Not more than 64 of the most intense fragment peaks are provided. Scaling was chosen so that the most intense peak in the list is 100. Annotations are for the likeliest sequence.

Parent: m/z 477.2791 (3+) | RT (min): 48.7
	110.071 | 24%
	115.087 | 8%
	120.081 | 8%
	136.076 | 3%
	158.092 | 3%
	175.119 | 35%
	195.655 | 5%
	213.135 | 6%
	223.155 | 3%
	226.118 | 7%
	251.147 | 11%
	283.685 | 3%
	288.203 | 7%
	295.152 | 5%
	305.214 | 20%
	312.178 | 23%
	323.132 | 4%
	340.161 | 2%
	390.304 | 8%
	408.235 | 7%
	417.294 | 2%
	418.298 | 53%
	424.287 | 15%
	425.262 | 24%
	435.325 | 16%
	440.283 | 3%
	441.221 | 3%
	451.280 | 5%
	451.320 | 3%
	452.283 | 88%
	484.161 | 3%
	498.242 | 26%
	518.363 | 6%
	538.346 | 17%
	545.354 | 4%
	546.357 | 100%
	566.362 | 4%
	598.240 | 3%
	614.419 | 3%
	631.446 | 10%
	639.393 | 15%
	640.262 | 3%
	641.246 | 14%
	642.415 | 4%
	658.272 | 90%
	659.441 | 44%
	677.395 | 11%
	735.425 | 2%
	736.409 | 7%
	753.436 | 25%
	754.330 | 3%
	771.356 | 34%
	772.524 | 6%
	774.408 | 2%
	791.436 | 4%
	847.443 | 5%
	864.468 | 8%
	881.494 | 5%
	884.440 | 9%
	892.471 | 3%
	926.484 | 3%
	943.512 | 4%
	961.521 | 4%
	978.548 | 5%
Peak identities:
ion	m/z
b1	452.283
y1	175.119
y6	753.436
y3	425.262
Imm-H	110.071
intact tag	305.214
y4	538.346
a1	424.287
y5	639.393
b3	677.395
y7-NH3	864.468
Imm-F	120.081
y2	288.203
y6-NH3	736.409
y3-NH3	408.235
y3++	213.135
y7	881.494
y8	978.548
y8-NH3	961.521
b4	791.436
y1-NH3	158.092
internal PQN	340.161
y6-H2O	735.425
b4-NH3	774.408
Interpretation: (+304.21)-FPQNTIHLR, 0.99
Chemical formula: C59[13C]7H105N17[15N]2O16 | Cleavages seen: 8 of 8 | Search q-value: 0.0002
Further peaks fit a co-eluting peptide: (+304.21)-LQLLC(+57.02)GEHR, 3+, precursor 477.27. Ions: y2 312.178, y3 441.221, y4 498.242, b2 546.357, y5 658.272, b3 659.441, y6 771.356, b4 772.524, y7 884.440

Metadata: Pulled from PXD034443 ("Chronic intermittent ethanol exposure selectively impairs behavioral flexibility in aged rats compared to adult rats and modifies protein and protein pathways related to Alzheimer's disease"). Species: Rattus norvegicus. Recorded for this sample: material: hippocampus; time: aged (70 weeks old at start); tmt mix: ethanol gavage and water gavage rats; fraction: 11. The protease here was trypsin. MS instrument: Q Exactive HF.